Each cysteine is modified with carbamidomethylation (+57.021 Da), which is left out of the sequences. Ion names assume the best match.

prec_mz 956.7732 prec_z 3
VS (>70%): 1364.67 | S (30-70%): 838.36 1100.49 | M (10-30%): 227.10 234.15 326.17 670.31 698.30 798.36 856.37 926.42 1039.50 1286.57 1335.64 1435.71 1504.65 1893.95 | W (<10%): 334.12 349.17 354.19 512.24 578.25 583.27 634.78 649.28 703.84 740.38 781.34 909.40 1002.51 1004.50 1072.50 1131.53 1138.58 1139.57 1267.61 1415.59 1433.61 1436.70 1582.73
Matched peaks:
1364.67: y12+
838.36: b7-H2O+
1100.49: b9+
1039.50: y9+
670.31: y6+
926.42: y8+
698.30: b5+
1435.71: y13+
1504.65: b12+
1286.57: b10+
856.37: b7+
326.17: internal-PEV
234.15: y2+
798.36: y7+
227.10: internal-PE
1335.64: b11-H3PO4+
1138.58: y10+
909.40: y8-NH3+
1415.59: b11-H2O+
578.25: internal-PFWM[Oxidation]
349.17: y3+
703.84: b12-H3PO4++
334.12: internal-WM[Oxidation]
1582.73: y14+
1433.61: b11+
512.24: y4+
781.34: y7-NH3+
354.19: b3-H3PO4+
1002.51: b9-H3PO4+
649.28: internal-PFWM[Oxidation]A
1072.50: a9+
1267.61: y11+
634.78: b10-H2O++
583.27: y5+
Match: RNT[Phospho]FVGTPFWM[Oxidation]APEVIQQSAYDSK (prob. 0.98)
Intensity explained: 91%
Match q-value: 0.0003
Source protein: Serine/threonine-protein kinase 26 (STK26, Q9P289)

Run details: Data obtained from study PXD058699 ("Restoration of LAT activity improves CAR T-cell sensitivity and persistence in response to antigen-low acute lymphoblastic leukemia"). Biological source: Homo sapiens. The protease here was trypsin. The measurements were made on Q Exactive HF-X. Peaks come from MaxQuant's processed lists, in which most multiply charged fragments are given as 1+.